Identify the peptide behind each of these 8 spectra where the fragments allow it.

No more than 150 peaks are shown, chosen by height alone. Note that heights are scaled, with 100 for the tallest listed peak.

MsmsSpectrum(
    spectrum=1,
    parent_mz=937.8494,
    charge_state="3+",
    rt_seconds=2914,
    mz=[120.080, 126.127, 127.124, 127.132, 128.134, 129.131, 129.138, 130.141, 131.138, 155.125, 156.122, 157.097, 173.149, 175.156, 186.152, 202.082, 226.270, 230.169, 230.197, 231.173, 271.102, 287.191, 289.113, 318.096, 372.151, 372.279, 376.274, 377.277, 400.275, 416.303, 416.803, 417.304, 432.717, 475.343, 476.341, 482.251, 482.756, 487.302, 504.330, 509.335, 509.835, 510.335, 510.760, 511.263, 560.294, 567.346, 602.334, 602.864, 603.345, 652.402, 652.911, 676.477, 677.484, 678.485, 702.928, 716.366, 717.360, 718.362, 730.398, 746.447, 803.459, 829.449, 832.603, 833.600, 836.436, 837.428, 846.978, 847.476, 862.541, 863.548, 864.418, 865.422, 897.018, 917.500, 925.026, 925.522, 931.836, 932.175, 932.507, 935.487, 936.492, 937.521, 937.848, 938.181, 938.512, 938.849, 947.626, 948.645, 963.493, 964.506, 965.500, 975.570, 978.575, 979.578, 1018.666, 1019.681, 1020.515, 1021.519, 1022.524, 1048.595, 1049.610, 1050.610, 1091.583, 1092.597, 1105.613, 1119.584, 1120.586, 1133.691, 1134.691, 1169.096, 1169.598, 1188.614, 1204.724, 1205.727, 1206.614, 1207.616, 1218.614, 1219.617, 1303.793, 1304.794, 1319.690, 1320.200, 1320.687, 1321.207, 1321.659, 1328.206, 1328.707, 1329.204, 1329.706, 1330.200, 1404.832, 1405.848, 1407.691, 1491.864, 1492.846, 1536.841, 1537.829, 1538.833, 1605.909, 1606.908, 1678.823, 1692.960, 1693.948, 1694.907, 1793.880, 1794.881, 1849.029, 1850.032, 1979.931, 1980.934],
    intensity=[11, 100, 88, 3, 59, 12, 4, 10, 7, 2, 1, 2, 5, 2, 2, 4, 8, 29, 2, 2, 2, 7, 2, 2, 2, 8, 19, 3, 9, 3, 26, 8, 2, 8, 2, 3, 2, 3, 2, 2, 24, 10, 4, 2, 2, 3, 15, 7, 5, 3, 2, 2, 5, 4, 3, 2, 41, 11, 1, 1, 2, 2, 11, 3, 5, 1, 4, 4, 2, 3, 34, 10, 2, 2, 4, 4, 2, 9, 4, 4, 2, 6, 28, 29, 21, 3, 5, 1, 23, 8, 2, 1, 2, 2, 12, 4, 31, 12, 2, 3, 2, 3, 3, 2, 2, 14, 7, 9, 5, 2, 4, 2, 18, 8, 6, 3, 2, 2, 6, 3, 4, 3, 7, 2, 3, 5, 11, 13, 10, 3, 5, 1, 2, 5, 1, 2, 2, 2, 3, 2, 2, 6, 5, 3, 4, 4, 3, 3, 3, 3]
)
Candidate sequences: unknown

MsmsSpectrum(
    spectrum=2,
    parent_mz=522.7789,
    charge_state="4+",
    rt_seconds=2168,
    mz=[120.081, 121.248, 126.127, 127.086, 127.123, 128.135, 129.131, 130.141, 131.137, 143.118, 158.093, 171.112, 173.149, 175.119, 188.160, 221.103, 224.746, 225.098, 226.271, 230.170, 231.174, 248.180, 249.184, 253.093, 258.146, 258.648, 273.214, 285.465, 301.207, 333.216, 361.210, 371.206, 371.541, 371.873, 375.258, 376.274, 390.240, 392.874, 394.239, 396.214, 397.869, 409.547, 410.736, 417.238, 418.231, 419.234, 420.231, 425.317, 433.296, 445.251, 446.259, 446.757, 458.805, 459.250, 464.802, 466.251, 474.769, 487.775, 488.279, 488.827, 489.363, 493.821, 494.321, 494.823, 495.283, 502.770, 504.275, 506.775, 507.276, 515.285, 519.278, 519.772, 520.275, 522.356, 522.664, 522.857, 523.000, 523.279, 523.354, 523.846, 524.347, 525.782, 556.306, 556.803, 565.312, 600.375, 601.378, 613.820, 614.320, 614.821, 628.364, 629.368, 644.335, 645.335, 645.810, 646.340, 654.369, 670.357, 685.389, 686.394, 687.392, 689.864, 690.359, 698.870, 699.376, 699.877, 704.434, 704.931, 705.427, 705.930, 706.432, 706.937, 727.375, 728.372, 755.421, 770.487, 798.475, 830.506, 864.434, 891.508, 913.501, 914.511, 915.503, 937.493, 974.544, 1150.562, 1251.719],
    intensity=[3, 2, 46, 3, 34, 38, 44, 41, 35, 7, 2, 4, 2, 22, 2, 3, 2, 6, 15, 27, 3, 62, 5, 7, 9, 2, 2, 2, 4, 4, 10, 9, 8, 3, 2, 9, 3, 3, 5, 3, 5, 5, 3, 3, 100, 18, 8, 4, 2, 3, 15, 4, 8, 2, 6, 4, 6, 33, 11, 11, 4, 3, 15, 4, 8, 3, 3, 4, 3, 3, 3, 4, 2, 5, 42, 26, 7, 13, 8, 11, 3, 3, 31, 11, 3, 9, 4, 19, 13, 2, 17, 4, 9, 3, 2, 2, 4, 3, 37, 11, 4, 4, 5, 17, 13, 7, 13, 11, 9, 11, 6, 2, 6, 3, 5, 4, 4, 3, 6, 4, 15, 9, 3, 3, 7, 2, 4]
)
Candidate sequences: unassigned

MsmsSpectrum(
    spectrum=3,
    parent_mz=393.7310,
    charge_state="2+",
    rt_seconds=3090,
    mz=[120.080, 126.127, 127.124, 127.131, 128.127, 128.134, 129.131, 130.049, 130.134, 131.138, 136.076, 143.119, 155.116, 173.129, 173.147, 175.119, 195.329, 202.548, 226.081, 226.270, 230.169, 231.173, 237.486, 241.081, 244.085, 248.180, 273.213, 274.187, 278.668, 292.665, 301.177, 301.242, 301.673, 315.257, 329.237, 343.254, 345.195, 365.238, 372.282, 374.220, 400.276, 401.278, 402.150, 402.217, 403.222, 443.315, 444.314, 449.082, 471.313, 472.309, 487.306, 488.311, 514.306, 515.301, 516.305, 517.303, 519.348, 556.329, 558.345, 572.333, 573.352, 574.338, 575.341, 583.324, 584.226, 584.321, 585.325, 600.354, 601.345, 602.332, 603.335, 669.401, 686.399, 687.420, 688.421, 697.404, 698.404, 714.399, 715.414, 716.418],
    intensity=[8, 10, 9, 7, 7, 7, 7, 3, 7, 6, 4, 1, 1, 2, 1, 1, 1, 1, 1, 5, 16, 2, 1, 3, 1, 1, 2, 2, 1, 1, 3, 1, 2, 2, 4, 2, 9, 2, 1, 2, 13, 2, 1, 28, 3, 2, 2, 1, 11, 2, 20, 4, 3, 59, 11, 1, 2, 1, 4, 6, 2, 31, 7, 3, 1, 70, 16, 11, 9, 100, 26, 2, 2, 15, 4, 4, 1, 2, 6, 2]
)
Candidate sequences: none found

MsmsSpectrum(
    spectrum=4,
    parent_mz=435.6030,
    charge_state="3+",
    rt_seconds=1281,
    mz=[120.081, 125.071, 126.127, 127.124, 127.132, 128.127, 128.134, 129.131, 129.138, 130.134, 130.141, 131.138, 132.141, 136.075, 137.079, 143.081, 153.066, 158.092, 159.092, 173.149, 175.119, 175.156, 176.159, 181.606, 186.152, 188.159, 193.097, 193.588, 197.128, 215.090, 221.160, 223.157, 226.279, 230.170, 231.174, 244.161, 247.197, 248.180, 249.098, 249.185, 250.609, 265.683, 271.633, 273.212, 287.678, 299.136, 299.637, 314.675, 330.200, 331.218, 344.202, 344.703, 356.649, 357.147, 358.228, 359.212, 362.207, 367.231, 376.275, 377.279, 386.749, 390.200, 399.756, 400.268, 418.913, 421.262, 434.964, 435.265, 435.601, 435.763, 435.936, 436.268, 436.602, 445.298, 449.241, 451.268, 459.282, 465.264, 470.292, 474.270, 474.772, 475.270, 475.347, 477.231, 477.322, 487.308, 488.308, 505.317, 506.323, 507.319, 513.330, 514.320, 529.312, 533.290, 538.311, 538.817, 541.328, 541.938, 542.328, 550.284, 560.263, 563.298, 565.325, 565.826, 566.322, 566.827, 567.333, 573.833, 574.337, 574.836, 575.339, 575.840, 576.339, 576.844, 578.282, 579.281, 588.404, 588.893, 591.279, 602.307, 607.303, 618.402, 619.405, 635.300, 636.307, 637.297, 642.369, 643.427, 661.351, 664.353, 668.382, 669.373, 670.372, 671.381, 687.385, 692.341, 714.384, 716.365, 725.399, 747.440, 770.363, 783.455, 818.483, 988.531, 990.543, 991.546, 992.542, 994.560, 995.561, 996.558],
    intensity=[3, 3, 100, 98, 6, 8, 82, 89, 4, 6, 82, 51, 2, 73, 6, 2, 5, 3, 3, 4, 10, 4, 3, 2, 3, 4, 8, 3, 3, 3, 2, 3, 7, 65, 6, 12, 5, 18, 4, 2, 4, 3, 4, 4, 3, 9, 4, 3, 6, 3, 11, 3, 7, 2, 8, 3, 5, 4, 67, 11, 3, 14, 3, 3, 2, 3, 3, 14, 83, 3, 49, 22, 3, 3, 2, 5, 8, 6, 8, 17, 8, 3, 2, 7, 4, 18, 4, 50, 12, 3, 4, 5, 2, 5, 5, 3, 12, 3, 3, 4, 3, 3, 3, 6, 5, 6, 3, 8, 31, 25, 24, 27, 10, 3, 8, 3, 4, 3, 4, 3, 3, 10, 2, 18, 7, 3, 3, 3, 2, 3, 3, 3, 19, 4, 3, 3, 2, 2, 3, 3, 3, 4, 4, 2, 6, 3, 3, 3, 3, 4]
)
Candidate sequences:
* [TMT6plex]-TRAELEK[TMT6plex]	0.95
Formula: C51[13C]8H103N13[15N]2O17 | Theoretical neutral mass: 1303.7865 Da | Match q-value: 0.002 | Stretches of unproven order: none
Peaks accounted for:
tag reporter: 126.127
tag reporter: 127.124
tag reporter: 127.132
tag reporter: 128.127
tag reporter: 128.134
tag reporter: 129.131
tag reporter: 129.138
tag reporter: 130.134
tag reporter: 130.141
tag reporter: 131.138
tag reporter 13C: 132.141
tag ion: 230.170
tag ion 13C: 231.174
b2²⁺: 244.161
b1: 331.218
b4²⁺: 344.202
b4²⁺ 13C: 344.703
y1: 376.275
y1 13C: 377.279
prec³⁺: 435.601
prec³⁺ 13C: 435.936
prec³⁺ 13C2: 436.268
prec³⁺ 13C3: 436.602
b6²⁺: 465.264
b2-NH3: 470.292
y2-H2O: 487.308
y2-H2O 13C: 488.308
y2: 505.317
y2 13C: 506.323
b3-NH3: 541.328
b3-NH3 13C: 542.328
y3: 618.402
y3 13C: 619.405
b4-NH3: 670.372
b4-NH3 13C: 671.381
b4: 687.385
y4: 747.440
b5-NH3: 783.455
y5: 818.483

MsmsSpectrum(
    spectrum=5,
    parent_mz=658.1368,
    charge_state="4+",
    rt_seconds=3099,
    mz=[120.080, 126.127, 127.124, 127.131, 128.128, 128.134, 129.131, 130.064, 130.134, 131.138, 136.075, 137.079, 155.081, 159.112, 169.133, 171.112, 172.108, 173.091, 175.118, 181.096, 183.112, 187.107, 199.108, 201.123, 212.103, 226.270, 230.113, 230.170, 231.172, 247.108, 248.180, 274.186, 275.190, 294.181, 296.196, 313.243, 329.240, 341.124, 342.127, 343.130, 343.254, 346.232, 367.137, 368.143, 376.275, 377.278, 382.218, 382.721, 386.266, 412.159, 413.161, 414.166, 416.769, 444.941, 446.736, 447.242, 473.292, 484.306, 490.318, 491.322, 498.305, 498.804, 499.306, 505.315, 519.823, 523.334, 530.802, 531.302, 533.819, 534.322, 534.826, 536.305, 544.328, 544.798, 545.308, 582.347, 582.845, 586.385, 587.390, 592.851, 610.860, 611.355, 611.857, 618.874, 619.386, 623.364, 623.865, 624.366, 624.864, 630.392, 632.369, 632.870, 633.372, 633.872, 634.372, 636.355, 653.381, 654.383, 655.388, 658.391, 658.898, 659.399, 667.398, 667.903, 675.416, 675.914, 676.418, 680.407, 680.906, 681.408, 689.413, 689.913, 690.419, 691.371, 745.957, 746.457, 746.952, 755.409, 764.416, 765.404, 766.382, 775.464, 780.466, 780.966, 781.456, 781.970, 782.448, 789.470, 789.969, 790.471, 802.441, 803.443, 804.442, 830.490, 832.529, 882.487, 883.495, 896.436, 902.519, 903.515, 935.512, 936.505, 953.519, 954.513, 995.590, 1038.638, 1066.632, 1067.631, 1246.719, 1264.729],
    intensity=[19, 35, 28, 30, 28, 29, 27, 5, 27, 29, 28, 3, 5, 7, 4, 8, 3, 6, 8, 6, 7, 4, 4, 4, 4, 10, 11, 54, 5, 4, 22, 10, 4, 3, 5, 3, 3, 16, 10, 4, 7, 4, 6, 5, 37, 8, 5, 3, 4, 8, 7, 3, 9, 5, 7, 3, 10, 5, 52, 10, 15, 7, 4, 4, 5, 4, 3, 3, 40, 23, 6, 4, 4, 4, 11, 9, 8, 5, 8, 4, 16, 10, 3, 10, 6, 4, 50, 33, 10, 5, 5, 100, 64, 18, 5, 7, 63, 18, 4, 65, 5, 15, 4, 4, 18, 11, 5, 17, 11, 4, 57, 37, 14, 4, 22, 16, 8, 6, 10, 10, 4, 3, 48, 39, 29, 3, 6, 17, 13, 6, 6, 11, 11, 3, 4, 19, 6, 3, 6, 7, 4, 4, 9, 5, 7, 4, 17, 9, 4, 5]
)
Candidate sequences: unknown

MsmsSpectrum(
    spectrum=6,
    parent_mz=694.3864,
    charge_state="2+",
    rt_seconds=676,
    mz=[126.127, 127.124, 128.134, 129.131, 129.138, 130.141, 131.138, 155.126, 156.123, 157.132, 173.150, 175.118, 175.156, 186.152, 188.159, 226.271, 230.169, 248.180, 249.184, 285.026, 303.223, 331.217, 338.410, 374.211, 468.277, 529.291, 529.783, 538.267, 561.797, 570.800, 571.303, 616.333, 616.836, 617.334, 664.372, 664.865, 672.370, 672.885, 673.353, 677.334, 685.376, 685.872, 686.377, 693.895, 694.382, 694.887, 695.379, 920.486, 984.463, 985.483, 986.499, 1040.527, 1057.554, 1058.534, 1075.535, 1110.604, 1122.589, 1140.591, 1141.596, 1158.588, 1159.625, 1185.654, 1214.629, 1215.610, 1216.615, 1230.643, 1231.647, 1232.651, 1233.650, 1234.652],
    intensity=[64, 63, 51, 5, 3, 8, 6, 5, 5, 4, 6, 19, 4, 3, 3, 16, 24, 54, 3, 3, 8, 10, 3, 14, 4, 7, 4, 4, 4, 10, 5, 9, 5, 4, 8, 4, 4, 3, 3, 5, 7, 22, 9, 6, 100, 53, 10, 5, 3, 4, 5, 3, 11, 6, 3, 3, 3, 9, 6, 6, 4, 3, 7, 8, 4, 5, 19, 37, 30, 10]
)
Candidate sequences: unassigned

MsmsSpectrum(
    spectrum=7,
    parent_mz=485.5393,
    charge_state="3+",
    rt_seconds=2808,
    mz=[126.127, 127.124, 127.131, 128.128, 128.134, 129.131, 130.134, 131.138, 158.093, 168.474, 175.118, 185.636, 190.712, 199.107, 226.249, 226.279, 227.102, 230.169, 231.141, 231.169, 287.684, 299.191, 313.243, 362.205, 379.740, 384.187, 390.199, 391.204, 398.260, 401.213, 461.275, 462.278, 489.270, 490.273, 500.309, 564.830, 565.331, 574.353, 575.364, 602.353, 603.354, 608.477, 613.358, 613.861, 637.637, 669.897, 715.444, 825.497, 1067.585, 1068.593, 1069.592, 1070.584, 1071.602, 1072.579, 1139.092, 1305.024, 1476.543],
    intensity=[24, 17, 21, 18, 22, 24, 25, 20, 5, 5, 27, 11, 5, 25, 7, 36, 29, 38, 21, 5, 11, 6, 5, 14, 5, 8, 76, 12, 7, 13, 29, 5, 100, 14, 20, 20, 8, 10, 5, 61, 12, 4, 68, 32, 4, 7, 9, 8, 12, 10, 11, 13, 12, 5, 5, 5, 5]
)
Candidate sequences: no peptide assigned

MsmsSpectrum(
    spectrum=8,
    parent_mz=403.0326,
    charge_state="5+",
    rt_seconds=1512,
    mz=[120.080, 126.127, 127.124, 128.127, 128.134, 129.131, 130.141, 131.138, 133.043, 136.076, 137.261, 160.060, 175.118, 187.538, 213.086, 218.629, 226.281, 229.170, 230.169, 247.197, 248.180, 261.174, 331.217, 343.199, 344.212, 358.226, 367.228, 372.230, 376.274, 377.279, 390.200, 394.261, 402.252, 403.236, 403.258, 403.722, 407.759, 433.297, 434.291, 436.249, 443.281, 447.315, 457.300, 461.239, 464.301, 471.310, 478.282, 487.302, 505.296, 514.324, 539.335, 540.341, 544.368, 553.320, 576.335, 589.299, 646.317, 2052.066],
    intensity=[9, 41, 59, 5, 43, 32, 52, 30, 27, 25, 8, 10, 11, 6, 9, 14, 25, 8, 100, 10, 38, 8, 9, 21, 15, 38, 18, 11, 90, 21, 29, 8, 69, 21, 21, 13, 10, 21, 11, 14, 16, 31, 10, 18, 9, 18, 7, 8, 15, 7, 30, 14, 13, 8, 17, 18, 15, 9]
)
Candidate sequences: not identified

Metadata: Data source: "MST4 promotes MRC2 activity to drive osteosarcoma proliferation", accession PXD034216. organism=Homo sapiens. Recorded for this sample: strain: SaOS-2; material: osteosarcoma cells; tmt mix: MST4 overexpression and empty vector control, three replicates each. Protease: trypsin. The fragmentation method was HCD, and the measurements were made on Orbitrap Fusion.